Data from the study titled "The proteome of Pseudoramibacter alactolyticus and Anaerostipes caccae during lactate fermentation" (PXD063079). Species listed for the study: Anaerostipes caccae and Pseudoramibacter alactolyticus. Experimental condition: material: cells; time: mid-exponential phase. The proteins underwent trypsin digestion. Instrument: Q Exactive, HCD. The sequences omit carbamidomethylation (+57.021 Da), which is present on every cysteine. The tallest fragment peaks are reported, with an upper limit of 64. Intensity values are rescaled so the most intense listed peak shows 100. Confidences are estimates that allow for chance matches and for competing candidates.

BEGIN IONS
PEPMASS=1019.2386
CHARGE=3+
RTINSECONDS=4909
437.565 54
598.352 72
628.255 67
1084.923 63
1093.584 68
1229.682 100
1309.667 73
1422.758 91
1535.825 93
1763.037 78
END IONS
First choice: VELKQPIVNEIKELLTDAQSAVLVSYR
Estimated confidence: 60%
Competing matches: something unlisted (40%)
Peak identities:
1229.682 y22^2
1535.825 y14
1422.758 y13
1309.667 y12
598.352 b5
1093.584 y10